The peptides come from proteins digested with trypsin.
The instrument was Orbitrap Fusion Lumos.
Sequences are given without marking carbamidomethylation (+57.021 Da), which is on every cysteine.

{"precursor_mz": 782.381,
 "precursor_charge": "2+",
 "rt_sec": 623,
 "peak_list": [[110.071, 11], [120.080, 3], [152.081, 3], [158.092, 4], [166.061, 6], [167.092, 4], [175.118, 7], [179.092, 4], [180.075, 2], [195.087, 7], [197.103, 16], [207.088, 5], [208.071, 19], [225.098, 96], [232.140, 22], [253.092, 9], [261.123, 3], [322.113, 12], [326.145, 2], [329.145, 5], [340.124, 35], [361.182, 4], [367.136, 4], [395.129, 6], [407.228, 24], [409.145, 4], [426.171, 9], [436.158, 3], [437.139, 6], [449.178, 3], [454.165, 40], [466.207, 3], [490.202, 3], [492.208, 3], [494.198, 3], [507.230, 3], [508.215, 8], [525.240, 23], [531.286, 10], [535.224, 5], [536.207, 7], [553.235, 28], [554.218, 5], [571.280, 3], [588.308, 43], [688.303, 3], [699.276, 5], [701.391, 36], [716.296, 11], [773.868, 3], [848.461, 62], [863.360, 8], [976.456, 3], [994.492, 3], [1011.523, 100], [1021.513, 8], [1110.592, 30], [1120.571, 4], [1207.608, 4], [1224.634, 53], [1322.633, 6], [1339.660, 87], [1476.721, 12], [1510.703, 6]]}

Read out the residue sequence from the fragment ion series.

The precursor sits at m/z 782.381 with charge 2+, so the neutral mass is 1562.747 Da.

Series: y; read from: C-terminus; start: water plus a proton (19.018):
y1 175.118: +156.100 = R
y2 232.140: +57.022 = G
y3 361.182: +129.042 = E
y5 531.286: +170.104 = maybe A + V, or G + L/I; order not shown
y6 588.308: +57.022 = G
y7 701.391: +113.083 = L/I
y8 848.461: +147.070 = F
y9 1011.523: +163.062 = Y
y10 1110.592: +99.069 = V
y11 1224.634: +114.042 = N
y12 1339.660: +115.026 = D
y13 1476.721: +137.061 = H
Intact peptide (MH+) less the final y ion: 87.03 = S

b-ion ladder, read starting at the N-terminus, from a single proton (1.007):
b2 225.098: +224.091 = maybe H + S; order not shown
b3 340.124: +115.026 = D
b4 454.165: +114.041 = N
b5 553.235: +99.070 = V
b6 716.296: +163.061 = Y
b7 863.360: +147.064 = F
b8 976.456: +113.096 = L/I

What the steps support is SHDNVYFLG{170.104}EGR; they leave the rest open. I and L are not distinguished.

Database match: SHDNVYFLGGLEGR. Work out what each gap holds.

GL weighs 170.106, for the gap of 170.104.
Peptide mass: 1562.748 Da (calculated).

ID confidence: 0.99
Assignments: y9 = 1011.523; b2 = 225.098; y12 = 1339.660; y8 = 848.461; y11 = 1224.634; y6 = 588.308; b4 = 454.165; y7 = 701.391; b3 = 340.124; y10 = 1110.592; b5 = 553.235; a5 = 525.240; y2 = 232.140; a2 = 197.103; b3-H2O = 322.113; y13 = 1476.721; Imm-H = 110.071; b6 = 716.296; y5 = 531.286; a4 = 426.171; int(HD) = 253.092; b7 = 863.360; y1 = 175.118; b5-NH3 = 536.207; y12-NH3 = 1322.633; b4-NH3 = 437.139; b2-H2O = 207.088; b6-NH3 = 699.276; b5-H2O = 535.224; int(DNV) = 329.145; y3 = 361.182; y11-NH3 = 1207.608; y1-NH3 = 158.092; int(HDN) = 367.136; prec-NH3++ = 773.868; y6-NH3 = 571.280; a6 = 688.303; y9-NH3 = 994.492; int(HDNV) = 466.207; b8 = 976.456; Imm-F = 120.080; int(DNVY) = 492.208; b4-H2O = 436.158